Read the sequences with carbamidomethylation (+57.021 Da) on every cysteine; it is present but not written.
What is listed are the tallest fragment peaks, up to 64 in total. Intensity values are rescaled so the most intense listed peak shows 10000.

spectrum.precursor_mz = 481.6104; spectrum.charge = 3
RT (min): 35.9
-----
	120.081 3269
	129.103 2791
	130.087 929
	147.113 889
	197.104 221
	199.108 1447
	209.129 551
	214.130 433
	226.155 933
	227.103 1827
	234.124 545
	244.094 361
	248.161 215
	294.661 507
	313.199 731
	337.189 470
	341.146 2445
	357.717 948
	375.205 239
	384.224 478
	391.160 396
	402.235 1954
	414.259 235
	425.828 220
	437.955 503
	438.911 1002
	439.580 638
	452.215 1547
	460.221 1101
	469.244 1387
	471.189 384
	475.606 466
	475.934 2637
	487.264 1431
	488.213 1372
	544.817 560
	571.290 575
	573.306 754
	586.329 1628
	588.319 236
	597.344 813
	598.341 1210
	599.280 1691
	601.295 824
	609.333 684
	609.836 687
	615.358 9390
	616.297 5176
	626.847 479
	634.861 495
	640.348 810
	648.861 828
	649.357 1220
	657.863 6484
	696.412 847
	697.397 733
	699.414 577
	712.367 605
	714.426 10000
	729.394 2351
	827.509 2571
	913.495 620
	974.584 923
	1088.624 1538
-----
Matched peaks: 147.11 -> y1 +K, 248.16 -> y2 +T, 402.24 -> y4 +PG, 615.36 -> y6 +GR, 714.43 -> y7 +V, 357.72 -> y7++, 827.51 -> y8 +L, 414.26 -> y8++, 974.58 -> y9 +F, 1088.62 -> y10 +N, 544.82 -> y10++, 609.33 -> y11++ +E, 657.86 -> y12++ +P, 438.91 -> y12+++, 226.16 -> b2 +KP, 469.24 -> b4 +EN, 729.39 -> b6 +FL, 648.86 -> b12++, 129.10 -> y1-H2O, 130.09 -> y1-NH3, 384.22 -> y4-H2O, 597.34 -> y6-H2O, 696.41 -> y7-H2O, 697.40 -> y7-NH3, 209.13 -> b2-NH3, 337.19 -> b3-H2O, 452.22 -> b4-NH3, 599.28 -> b5-NH3, 712.37 -> b6-NH3, 640.35 -> b12-NH3++, 475.61 -> p-H2O+++, 475.93 -> p-NH3+++, 199.11 -> int PE-CO, 214.13 -> int GR, 227.10 -> int PE, 244.09 -> int EN, 313.20 -> int VGR, 341.15 -> int PEN, 375.21 -> int NFL, 391.16 -> int ENF, 488.21 -> int PENF, 601.30 -> int PENFL, 120.08 -> immonium F, 609.84 -> y11++ isotope, 649.36 -> b12++ isotope
Assignment: KPENFLVGRPGTK
Confidence: confident
Not ruled out: nothing close
Modifications: none
Theoretical neutral mass: 1441.8041 Da
Bonds covered: 10 of 12
Protein: Casein kinase I isoform gamma-2 (CSNK1G2, P78368)
Residues: 167-179
Precursor neutral mass: 1441.809 Da
Residues whose order the peaks leave open: G8-R9, P10-G11

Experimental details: The sample under study is from Homo sapiens. The technique used to fragment the peptides was HCD.